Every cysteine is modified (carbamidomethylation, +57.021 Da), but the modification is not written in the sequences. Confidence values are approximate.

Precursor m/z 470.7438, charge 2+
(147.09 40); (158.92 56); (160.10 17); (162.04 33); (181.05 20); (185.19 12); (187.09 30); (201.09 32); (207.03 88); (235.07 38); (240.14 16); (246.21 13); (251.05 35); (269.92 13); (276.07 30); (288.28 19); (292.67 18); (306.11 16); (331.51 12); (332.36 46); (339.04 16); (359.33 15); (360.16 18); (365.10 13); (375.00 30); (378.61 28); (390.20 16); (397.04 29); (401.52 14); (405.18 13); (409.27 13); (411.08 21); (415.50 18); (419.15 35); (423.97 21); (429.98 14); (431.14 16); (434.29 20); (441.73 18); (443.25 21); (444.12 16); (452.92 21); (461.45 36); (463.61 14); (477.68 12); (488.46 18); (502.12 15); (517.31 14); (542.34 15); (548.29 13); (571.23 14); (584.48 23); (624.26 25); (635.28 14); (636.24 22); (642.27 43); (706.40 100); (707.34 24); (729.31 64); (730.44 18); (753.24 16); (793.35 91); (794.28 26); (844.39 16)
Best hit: FSAM[Oxidation]LVEK
Certainty: confident, 99%
Next best: n/a
Modifications: oxidation on M4; Calculated monoisotopic mass: 939.4736 Da; Mass error: -0.5 ppm; Cleavages seen: 5 of 7; From protein: Poly(3-hydroxyalkanoate) polymerase subunit PhaE (phaE, D6GU10); Protein positions: 146-153; Organism: Filifactor alocis; Neutral mass: 939.473 Da
Marked peaks:
706.40 y6
793.35 y7
207.03 a2
147.09 y1
235.07 b2
461.45 precursor-H2O++
276.07 y2
707.34 y6 isotope
306.11 b3
635.28 y5

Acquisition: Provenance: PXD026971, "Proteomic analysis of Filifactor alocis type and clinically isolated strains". The sample was sourced from Filifactor alocis. Sample conditions: material: cells; medium: fastidious anaerobe agar; time: 3 days; extract: tryptic digest (PreOmics iST). Digestion enzyme: trypsin. Acquisition details: instrument Orbitrap Fusion, fragmentation HCD. Fragment tolerance: 0.5 m/z.